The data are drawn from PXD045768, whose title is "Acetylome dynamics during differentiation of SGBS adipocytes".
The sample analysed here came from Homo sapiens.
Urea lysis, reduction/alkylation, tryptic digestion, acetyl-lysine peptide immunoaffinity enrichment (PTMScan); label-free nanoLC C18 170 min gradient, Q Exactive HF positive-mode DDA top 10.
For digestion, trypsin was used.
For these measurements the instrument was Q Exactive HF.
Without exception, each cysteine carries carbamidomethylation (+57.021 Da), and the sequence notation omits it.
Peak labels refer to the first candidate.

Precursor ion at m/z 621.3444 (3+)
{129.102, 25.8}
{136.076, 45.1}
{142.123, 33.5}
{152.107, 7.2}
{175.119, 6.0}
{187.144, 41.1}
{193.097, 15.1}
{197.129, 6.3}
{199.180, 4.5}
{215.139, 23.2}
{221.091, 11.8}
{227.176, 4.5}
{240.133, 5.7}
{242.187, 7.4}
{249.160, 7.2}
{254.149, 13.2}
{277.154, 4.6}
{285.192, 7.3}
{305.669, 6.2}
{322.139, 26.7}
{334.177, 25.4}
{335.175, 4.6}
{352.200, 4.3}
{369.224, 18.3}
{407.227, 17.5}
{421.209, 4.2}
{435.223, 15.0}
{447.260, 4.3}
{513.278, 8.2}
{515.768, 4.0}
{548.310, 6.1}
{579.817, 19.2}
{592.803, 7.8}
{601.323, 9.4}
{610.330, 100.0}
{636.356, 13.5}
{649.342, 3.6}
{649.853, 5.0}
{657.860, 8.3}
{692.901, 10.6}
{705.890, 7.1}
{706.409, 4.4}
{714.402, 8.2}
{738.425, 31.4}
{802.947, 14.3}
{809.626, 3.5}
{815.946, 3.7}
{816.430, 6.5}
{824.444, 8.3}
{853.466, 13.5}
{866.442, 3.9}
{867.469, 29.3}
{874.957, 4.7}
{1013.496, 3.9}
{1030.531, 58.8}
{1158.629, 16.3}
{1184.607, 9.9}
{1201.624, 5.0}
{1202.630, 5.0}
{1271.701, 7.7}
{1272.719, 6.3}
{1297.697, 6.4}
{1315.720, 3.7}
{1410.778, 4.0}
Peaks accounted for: 136.076 [immonium Y], 175.119 [y1], 187.144 [a2], 193.097 [GY-CO internal], 197.129 [b2-H2O], 199.180 [II-CO internal], 215.139 [b2], 221.091 [GY internal], 227.176 [II internal], 249.160 [YI-CO internal], 254.149 [b3-H2O], 277.154 [YI internal], 285.192 [IK[Carbamyl] internal], 305.669 [y6^2], 322.139 [TGY internal], 334.177 [GYI internal], 352.200 [y3-NH3], 369.224 [y3], 407.227 [a4], 421.209 [YEK internal], 435.223 [b4], 447.260 [GYII internal], 513.278 [y5], 515.768 [y9^2], 548.310 [b5], 592.803 [y10-NH3^2], 601.323 [y10^2], 610.330 [y6], 649.342 [y11-NH3^2], 657.860 [y11^2], 705.890 [y12-NH3^2], 714.402 [y12^2], 738.425 [y7], 824.444 [y14^2], 867.469 [y8], 1013.496 [y9-NH3], 1030.531 [y9], 1184.607 [y10-NH3], 1201.624 [y10], 1202.630 [y10 M+1], 1297.697 [y11-NH3], 1410.778 [y12-NH3]
Call: ITGYIIK[Carbamyl]YEKPGSPPR
Reliability: fairly high, 85%
Mods: carbamylation on K7 | Elemental formula: C86H136N22O24 | Theoretical neutral mass: 1861.0098 Da | Matched intensity: 74% | Organism: Homo sapiens | Neutral mass: 1861.011 Da